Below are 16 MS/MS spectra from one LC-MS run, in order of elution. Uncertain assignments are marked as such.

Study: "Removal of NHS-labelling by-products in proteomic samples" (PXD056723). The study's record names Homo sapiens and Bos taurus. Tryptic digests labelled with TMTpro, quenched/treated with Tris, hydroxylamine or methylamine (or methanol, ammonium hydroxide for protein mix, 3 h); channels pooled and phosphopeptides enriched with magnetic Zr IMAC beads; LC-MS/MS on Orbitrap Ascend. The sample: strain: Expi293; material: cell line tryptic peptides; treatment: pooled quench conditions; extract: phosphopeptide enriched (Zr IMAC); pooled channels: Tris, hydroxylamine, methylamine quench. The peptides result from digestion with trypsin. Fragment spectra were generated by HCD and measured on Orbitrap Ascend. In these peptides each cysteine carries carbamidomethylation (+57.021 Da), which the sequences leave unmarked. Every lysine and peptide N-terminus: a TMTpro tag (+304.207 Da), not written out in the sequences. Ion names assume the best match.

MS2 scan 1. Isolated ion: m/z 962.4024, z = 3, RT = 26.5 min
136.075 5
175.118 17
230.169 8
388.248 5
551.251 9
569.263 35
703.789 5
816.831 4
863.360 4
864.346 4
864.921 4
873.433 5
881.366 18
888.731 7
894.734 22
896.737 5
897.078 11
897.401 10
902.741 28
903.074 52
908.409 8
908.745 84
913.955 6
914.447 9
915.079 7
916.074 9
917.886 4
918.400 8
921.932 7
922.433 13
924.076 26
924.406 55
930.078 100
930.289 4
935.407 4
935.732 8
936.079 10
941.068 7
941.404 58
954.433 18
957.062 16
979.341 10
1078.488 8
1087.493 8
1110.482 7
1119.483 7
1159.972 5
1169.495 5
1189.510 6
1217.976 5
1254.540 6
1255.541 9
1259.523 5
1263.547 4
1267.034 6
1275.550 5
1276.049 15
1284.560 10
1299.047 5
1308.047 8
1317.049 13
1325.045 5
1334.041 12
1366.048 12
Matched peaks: 136.075 Y immonium, 175.118 y_1, 551.251 y_5-H2O, 569.263 y_5, 881.366 y_8-H2O, 935.407 y_16^2
Suggested sequence: M(ox)GPS(ph)GGEGMEPERRDSQDGSSYR, 0.35; alternatively M(ox)GPSGGEGMEPERRDS(ph)QDGSSYR, 0.20; alternatively something else, 0.45
The fragments leave the site open.
Observed mass: 2884.185 Da

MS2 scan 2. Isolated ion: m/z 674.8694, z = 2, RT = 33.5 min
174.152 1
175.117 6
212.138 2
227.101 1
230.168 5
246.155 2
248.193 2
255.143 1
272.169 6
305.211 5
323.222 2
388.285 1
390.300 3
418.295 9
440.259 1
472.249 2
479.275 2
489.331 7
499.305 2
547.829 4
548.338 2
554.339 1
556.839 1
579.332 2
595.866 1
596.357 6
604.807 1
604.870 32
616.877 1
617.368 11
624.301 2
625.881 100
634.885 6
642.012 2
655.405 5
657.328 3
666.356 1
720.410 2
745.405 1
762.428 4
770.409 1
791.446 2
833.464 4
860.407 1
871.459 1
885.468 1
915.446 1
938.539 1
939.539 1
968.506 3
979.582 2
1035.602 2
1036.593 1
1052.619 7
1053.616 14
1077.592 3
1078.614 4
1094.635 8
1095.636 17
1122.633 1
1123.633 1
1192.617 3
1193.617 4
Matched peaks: 175.117 y_1, 255.143 y_2-NH3, 272.169 y_2, 305.211 intact tag, 390.300 a_1, 418.295 b_1, 489.331 b_2, 499.305 y_4, 579.332 y_5-NH3, 596.357 y_5, 625.881 prec-H3PO4^2, 655.405 b_4-H3PO4, 666.356 prec-NH3^2, 762.428 y_7-H3PO4, 833.464 y_8-H3PO4, 860.407 y_7
Suggested sequence: LAPS(ph)PARPR, 0.99
Backbone bonds with an ion: 6 of 8; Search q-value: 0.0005; Source protein: Insulin receptor substrate 4 (IRS4, O14654); Residues: 436-444; Organism: Homo sapiens; Observed mass: 1347.724 Da

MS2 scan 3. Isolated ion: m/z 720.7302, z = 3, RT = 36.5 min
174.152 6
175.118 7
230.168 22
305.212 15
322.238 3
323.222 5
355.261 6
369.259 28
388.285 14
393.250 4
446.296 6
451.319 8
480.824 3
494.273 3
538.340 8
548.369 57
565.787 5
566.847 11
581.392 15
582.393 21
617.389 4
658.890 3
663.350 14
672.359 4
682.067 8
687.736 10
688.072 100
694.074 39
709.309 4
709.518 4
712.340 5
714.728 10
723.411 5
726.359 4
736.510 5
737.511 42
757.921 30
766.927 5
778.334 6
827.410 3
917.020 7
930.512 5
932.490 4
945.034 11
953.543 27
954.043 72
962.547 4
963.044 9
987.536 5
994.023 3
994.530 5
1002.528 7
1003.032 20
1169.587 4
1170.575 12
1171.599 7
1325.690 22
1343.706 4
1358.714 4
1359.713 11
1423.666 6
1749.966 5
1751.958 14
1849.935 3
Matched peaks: 305.212 intact tag, 369.259 b_1^2, 446.296 b_3^2, 451.319 y_1, 494.273 y_7-H3PO4^2, 538.340 b_5^2, 548.369 y_2, 566.847 b_6^2, 617.389 y_3-H3PO4, 658.890 b_8^2, 663.350 y_11-H3PO4^2, 688.072 prec-H3PO4^3, 709.518 a_1, 712.340 y_11^2, 714.728 prec-H2O^3, 723.411 b_9^2, 737.511 b_1, 757.921 b_10-H3PO4^2, 930.512 y_6-H3PO4, 987.536 y_7-H3PO4, 1325.690 y_11-H3PO4, 1423.666 y_11
Suggested sequence: KPGPSGPSES(ph)PK, 0.99
Backbone bonds with an ion: 8 of 11; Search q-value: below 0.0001; Observed mass: 2159.169 Da

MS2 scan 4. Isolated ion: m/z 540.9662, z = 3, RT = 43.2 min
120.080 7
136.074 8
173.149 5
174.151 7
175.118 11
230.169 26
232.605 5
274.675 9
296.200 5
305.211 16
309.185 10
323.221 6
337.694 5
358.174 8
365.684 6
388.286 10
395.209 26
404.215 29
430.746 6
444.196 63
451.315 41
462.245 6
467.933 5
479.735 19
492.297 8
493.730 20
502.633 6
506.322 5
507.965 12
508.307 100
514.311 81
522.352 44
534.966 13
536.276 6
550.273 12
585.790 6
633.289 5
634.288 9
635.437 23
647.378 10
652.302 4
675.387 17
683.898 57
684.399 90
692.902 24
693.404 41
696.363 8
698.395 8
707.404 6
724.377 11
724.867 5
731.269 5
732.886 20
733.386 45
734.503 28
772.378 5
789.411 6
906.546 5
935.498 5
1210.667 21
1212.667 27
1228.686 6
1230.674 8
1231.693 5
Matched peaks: 274.675 b_2^2, 305.211 intact tag, 309.185 b_3-H3PO4^2, 337.694 b_4-H3PO4^2, 358.174 b_3^2, 395.209 b_5-H3PO4^2, 444.196 b_5^2, 451.315 y_1, 493.730 b_6^2, 508.307 prec-H3PO4^3, 522.352 y_2, 534.966 prec-H2O^3, 550.273 b_7^2, 585.790 b_8^2, 635.437 y_3, 734.503 y_4, 789.411 b_5-H3PO4, 906.546 y_6
Suggested sequence: SRS(ph)GDVLAK, 0.70; alternatively S(ph)RSGDVLAK, 0.25
The fragments leave the site open.
Observed mass: 1619.877 Da

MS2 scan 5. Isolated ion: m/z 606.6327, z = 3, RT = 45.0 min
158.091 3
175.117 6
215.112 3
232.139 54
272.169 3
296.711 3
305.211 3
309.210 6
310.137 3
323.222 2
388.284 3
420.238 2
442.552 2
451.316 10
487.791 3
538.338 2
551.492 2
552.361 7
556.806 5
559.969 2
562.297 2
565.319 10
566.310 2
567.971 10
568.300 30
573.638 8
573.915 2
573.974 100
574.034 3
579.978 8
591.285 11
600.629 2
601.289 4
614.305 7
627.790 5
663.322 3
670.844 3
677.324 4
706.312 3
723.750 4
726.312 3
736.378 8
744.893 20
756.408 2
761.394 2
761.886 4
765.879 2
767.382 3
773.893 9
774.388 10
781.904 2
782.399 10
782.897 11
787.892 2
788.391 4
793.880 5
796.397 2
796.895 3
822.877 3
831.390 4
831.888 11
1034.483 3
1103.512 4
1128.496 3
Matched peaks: 158.091 y_1-NH3, 175.117 y_1, 215.112 y_2-NH3, 232.139 y_2, 305.211 intact tag, 309.210 b_2^2, 565.319 b_7-H3PO4^2, 573.974 prec-H3PO4^3, 591.285 y_5, 600.629 prec-H2O^3, 614.305 b_7^2, 670.844 b_8^2, 706.312 y_6, 744.893 b_10-H3PO4^2, 756.408 a_3, 767.382 b_3-NH3, 793.880 b_10^2, 1034.483 y_9, 1103.512 y_10-H3PO4
Suggested sequence: RRS(ph)NTLDIMDGR, 0.95
Backbone bonds with an ion: 7 of 11; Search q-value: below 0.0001; Observed mass: 1816.876 Da

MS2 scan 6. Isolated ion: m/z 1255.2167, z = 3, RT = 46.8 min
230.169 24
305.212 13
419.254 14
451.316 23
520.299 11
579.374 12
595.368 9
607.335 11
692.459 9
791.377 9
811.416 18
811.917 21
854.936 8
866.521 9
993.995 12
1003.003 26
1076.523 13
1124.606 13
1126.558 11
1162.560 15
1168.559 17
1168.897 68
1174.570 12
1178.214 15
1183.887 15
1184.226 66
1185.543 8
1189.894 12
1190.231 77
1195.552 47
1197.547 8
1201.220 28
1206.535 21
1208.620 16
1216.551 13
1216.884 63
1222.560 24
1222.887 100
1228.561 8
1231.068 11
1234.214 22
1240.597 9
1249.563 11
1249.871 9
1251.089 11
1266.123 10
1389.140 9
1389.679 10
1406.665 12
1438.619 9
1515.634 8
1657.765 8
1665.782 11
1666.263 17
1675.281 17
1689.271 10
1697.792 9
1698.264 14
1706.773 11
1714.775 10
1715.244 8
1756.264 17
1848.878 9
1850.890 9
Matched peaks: 305.212 intact tag, 419.254 b_1, 451.316 y_1, 520.299 b_2, 579.374 y_2, 607.335 b_3, 692.459 y_3, 791.377 b_5-H3PO4, 811.416 y_11^2, 811.917 y_11^2 isotope, 854.936 y_12^2, 866.521 y_5, 993.995 y_15-H2O^2, 1003.003 y_15^2, 1076.523 y_16^2, 1124.606 y_7, 1222.560 prec-H3PO4^3, 1222.887 prec-H3PO4^3 isotope
Suggested sequence: NTSS(ph)DNS(ph)DVEVM(ox)PAQSPREDEESSIQK, 0.90
Backbone bonds with an ion: 12 of 26; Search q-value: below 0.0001; Observed mass: 3762.628 Da

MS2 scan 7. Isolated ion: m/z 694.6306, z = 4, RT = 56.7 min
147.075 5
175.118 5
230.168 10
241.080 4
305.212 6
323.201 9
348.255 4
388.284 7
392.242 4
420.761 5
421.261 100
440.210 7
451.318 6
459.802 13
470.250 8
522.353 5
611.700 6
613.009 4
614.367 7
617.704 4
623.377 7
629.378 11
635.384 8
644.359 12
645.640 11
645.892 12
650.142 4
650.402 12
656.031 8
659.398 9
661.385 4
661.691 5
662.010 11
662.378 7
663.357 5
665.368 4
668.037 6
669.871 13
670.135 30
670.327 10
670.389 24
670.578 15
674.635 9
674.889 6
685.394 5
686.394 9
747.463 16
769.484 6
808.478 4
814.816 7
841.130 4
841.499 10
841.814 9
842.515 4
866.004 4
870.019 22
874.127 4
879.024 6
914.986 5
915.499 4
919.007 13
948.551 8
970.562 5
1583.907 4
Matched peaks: 305.212 intact tag, 323.201 b_3^2, 392.242 b_1, 421.261 b_5-H3PO4^2, 451.318 y_1, 470.250 b_5^2, 522.353 y_2, 613.009 y_12^3, 670.135 prec-H3PO4^4, 670.389 prec-H3PO4^4 isotope, 747.463 y_4, 769.484 internal PPAAK, 870.019 y_12-H3PO4^2, 919.007 y_12^2, 970.562 y_7-H3PO4
Suggested sequence: SPRIT(ph)PPAAKPGS(ph)PQAK, 0.90
Backbone bonds with an ion: 6 of 16; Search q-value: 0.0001; Source protein: Nuclear pore complex protein Nup214 (NUP214, P35658); Residues: 666-682; Organism: Homo sapiens; Observed mass: 2774.493 Da

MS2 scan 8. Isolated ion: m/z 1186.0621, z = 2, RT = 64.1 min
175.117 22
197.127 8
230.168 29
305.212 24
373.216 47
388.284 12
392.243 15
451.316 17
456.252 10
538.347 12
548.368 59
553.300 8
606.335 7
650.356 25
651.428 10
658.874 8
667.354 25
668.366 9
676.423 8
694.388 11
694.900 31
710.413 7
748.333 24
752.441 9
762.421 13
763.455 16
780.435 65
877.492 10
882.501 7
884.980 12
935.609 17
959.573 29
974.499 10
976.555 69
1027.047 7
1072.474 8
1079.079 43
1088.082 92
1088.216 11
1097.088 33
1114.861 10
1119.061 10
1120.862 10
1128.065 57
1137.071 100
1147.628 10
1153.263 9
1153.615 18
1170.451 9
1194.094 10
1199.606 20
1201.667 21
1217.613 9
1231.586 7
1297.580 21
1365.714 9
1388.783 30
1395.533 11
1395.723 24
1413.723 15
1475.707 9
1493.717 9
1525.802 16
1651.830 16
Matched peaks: 175.117 y_1, 305.212 intact tag, 373.216 y_3, 392.243 b_1, 456.252 y_4-H3PO4, 553.300 y_5-H3PO4, 650.356 y_6-H3PO4, 667.354 b_4, 748.333 y_6, 752.441 a_5, 762.421 b_5-H2O, 780.435 b_5, 877.492 b_6, 976.555 b_7, 1072.474 y_10-H3PO4, 1137.071 prec-H3PO4^2, 1170.451 y_10, 1201.667 b_9, 1297.580 y_12-H3PO4, 1525.802 b_13-H3PO4
Suggested sequence: SSSTLPVPQPSS(ph)APPT(ph)PTR, 0.70; alternatively SSSTLPVPQPS(ph)SAPPT(ph)PTR, 0.30
The fragments leave the site open.
Observed mass: 2370.110 Da

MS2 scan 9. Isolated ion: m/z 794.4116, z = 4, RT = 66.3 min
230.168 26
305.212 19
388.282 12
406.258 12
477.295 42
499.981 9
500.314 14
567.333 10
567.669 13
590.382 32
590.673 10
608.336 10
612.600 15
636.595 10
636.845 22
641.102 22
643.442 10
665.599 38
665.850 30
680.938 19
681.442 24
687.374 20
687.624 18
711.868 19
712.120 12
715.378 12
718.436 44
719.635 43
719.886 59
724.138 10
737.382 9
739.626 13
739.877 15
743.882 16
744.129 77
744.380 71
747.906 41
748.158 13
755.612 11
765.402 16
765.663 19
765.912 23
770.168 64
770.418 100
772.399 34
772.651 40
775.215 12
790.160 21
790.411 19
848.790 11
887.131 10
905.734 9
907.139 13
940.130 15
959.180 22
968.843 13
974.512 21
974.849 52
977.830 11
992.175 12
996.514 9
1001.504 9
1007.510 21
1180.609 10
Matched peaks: 305.212 intact tag, 406.258 b_1, 477.295 b_2, 499.981 b_8^3, 500.314 b_8^3 isotope, 590.382 b_3, 680.938 b_7^2, 681.442 b_7^2 isotope, 718.436 b_4, 790.160 prec-NH3^4, 790.411 prec-NH3^4 isotope
Suggested sequence: TALQPLKHS(ph)DSKEDDGQEIA, 0.50; alternatively TALQPLKHSDS(ph)KEDDGQEIA, 0.40
The fragments leave the site open.
Source protein: CD276 antigen (CD276, Q5ZPR3); Residues: 515-534; Organism: Homo sapiens; Observed mass: 3173.617 Da

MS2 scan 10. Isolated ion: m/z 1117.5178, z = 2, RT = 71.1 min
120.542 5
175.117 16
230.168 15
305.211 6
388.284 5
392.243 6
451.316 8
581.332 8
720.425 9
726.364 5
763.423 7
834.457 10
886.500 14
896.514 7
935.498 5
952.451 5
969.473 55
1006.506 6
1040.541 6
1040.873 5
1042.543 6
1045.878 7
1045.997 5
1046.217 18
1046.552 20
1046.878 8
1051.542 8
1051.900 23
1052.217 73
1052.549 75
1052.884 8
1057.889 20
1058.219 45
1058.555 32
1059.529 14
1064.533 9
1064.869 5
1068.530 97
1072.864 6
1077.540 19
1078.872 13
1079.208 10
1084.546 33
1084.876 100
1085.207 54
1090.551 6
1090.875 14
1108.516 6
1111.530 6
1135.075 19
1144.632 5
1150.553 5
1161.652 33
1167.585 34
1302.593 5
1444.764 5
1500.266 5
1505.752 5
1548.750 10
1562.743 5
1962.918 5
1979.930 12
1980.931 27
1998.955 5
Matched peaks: 175.117 y_1, 305.211 intact tag, 392.243 b_1, 763.423 b_5, 834.457 b_6, 935.498 b_7, 952.451 y_9-NH3, 969.473 y_9, 1068.530 prec-H3PO4^2, 1108.516 prec-H2O^2, 1167.585 b_9-H3PO4, 1302.593 y_12-H3PO4
Suggested sequence: SNSGLATYS(ph)PPMGPVSER, 0.90
Backbone bonds with an ion: 6 of 17; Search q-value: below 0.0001; Observed mass: 2233.021 Da

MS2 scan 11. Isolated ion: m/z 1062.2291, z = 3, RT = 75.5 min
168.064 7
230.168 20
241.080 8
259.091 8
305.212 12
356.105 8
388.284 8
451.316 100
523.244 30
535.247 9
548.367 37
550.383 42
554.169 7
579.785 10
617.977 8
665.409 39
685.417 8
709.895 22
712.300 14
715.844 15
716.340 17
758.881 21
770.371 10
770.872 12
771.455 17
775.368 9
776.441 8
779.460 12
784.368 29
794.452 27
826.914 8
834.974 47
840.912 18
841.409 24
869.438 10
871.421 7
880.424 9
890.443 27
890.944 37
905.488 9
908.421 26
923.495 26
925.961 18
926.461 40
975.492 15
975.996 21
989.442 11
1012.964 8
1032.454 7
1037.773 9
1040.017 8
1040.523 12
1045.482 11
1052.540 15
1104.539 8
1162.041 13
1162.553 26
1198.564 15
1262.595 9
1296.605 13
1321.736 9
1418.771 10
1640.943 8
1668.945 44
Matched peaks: 305.212 intact tag, 451.316 y_1, 535.247 internal PPPQD, 548.367 y_2, 685.417 b_6^2, 709.895 y_11-H3PO4^2, 758.881 y_11^2, 771.455 y_5-H3PO4, 834.974 b_10^2, 869.438 y_5, 871.421 y_14-NH3^2, 1045.482 y_17-H2O^2, 1321.736 y_10-H3PO4, 1640.943 a_10, 1668.945 b_10
Suggested sequence: KLQVYEGGGQPPPQDLPGS(ph)PK, 0.90
Backbone bonds with an ion: 5 of 20; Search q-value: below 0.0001; Source protein: Kinesin-like protein KIF18B (KIF18B, Q86Y91); Residues: 386-406; Organism: Homo sapiens; Observed mass: 3183.665 Da

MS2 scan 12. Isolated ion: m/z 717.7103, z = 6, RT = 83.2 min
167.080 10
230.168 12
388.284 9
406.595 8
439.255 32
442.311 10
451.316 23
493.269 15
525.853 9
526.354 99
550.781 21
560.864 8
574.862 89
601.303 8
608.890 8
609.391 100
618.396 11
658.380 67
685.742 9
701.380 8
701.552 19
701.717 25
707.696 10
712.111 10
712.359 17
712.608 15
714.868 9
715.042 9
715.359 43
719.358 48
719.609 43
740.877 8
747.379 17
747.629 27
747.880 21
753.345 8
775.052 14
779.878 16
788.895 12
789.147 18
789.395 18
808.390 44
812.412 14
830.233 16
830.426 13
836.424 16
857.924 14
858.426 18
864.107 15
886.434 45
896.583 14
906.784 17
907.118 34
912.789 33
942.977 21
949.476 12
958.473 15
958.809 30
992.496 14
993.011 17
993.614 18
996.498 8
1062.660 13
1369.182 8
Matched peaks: 439.255 y_6^3, 442.311 y_2^2, 451.316 y_1, 493.269 b_6^2, 526.354 y_4^2, 550.781 b_7^2, 560.864 y_5-H3PO4^2, 601.303 b_8^2, 609.391 y_6-H3PO4^2, 658.380 y_6^2, 701.380 prec-H3PO4^6, 701.552 prec-H3PO4^6 isotope, 701.717 prec-H3PO4^6 2nd isotope, 707.696 b_17^3, 714.868 prec-NH3^6, 715.042 prec-NH3^6 isotope, 715.359 b_10^2, 779.878 b_11^2, 808.390 b_12^2, 812.412 b_20^3, 857.924 b_13^2, 858.426 b_13^2 isotope, 886.434 b_14^2, 912.789 b_23^3, 942.977 b_15^2, 958.473 b_24^3, 958.809 b_24^3 isotope
Suggested sequence: RPTPNDDTLDEGVGLVHSNIATEHIPS(ph)PAKK, 0.95
Backbone bonds with an ion: 17 of 30; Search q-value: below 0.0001; Source protein: Hydroxymethylglutaryl-CoA synthase, cytoplasmic (HMGCS1, Q01581); Residues: 469-499; Organism: Homo sapiens; Observed mass: 4300.218 Da

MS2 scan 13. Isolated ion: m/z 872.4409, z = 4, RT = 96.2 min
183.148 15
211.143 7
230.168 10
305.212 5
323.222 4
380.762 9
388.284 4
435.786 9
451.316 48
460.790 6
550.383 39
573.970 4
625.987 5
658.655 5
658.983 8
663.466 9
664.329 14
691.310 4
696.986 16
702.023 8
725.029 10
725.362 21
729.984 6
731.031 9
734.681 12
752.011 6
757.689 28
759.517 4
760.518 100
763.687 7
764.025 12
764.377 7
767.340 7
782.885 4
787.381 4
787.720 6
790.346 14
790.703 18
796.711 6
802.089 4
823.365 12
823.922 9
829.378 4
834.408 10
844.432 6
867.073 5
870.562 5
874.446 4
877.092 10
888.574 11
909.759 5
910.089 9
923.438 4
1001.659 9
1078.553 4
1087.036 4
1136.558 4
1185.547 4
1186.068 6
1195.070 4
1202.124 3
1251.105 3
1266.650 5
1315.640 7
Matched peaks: 183.148 internal PI-CO, 211.143 internal PI, 305.212 intact tag, 380.762 y_4^2, 451.316 y_1, 460.790 b_3-H3PO4^2, 550.383 y_2, 663.466 y_3, 691.310 b_13^3, 760.518 y_4, 767.340 b_15^3, 782.885 b_9-H3PO4^2, 829.378 b_17^3, 867.073 b_18^3, 888.574 y_5, 909.759 b_19^3, 910.089 b_19^3 isotope, 923.438 b_12-H3PO4^2, 1001.659 y_6, 1251.105 b_18-H3PO4^2
Suggested sequence: NKS(ph)TSS(ph)AMSGSHQDLSVIQPIVK, 0.25; alternatively NKS(ph)TSSAMS(ph)GSHQDLSVIQPIVK, 0.20; alternatively NKS(ph)TS(ph)SAMSGSHQDLSVIQPIVK, 0.20; alternatively NKS(ph)TSSAMSGS(ph)HQDLSVIQPIVK, 0.10; alternatively something else, 0.25
The fragments leave the site open.
Observed mass: 3485.734 Da

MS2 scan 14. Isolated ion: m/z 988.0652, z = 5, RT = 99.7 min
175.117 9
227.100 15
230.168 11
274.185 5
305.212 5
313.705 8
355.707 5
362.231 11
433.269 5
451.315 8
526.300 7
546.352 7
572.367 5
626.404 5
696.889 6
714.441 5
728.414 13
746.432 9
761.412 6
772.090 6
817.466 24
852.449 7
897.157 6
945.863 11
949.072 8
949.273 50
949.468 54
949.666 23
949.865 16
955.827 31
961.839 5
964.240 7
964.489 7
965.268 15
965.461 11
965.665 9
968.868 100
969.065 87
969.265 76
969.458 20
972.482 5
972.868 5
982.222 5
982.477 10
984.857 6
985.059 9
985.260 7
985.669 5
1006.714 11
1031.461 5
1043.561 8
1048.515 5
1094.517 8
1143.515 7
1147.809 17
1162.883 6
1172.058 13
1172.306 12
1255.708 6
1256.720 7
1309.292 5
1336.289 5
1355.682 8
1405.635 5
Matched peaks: 175.117 y_1, 274.185 y_2, 305.212 intact tag, 313.705 y_5^2, 362.231 b_1, 526.300 y_9-H3PO4^2, 572.367 b_3, 626.404 y_5, 696.889 b_11^2, 728.414 b_5-H2O, 746.432 b_5, 761.412 b_12^2, 817.466 b_6, 1043.561 b_8, 1255.708 b_10, 1256.720 b_10 isotope
Suggested sequence: GPLSSAPEIVHEDLKMGS(ph)DGESDQASATSSDEVQS(ph)PVRVR, 0.20; alternatively GPLSSAPEIVHEDLKMGSDGES(ph)DQASATSSDEVQS(ph)PVRVR, 0.20; alternatively GPLSSAPEIVHEDLKMGSDGESDQAS(ph)ATSSDEVQS(ph)PVRVR, 0.15; alternatively GPLSSAPEIVHEDLKMGSDGESDQASATSS(ph)DEVQS(ph)PVRVR, 0.15; alternatively something else, 0.30
The fragments leave the site open.
Observed mass: 4935.290 Da

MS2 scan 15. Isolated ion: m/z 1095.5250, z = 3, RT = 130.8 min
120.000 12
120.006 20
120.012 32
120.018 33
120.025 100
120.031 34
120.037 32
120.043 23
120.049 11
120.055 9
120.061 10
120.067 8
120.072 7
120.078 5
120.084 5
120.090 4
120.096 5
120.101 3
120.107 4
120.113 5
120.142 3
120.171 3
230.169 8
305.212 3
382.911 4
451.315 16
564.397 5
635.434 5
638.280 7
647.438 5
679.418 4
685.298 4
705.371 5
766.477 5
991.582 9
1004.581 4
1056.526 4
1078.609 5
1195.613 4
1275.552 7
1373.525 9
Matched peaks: 305.212 intact tag, 451.315 y_1, 564.397 y_2, 635.434 y_3, 766.477 y_4, 991.582 y_6, 1078.609 y_7, 1275.552 b_9-H3PO4, 1373.525 b_9
Suggested sequence: LENEGS(ph)DEDIETDVLYSPQMALK, 0.90
Backbone bonds with an ion: 7 of 22; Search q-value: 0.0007; Observed mass: 3283.553 Da

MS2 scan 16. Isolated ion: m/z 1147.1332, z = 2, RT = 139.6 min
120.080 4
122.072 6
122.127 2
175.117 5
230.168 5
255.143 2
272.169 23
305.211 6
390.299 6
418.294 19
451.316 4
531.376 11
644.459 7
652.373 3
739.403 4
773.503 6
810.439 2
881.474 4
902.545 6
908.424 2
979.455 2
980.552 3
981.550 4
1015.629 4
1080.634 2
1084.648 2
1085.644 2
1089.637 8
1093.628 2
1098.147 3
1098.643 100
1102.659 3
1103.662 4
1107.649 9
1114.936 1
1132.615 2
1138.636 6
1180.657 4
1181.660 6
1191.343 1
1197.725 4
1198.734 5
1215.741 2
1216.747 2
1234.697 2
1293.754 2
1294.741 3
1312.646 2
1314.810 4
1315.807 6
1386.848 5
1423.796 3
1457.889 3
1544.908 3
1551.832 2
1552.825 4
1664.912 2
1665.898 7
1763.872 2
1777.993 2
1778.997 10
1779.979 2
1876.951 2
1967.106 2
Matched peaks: 175.117 y_1, 255.143 y_2-NH3, 272.169 y_2, 305.211 intact tag, 390.299 a_1, 418.294 b_1, 531.376 b_2, 644.459 b_3, 652.373 y_6-H3PO4, 739.403 y_7-H3PO4, 773.503 b_4, 810.439 y_8-H3PO4, 881.474 y_9-H3PO4, 902.545 b_5, 908.424 y_8, 979.455 y_9, 980.552 y_10-H3PO4, 981.550 y_10-H3PO4 isotope, 1015.629 b_6, 1084.648 b_7-H2O, 1085.644 b_7-H2O isotope, 1093.628 y_11-H3PO4, 1098.147 prec-H3PO4^2, 1102.659 b_7, 1103.662 b_7 isotope, 1180.657 y_12-H3PO4, 1197.725 b_8-H2O, 1198.734 b_8-H2O isotope, 1215.741 b_8, 1216.747 b_8 isotope, 1314.810 b_9, 1315.807 b_9 isotope, 1551.832 y_15-H3PO4, 1664.912 y_16-H3PO4, 1777.993 y_17-H3PO4
Suggested sequence: IIIEELSLVAASPTLS(ph)PR, 0.80; alternatively IIIEELSLVAAS(ph)PTLSPR, 0.15; alternatively IIIEELSLVAASPT(ph)LSPR, 0.05
The fragments leave the site open.
Source protein: Serine/threonine-protein kinase N2 (PKN2, Q16513); Residues: 291-308; Organism: Homo sapiens; Observed mass: 2292.252 Da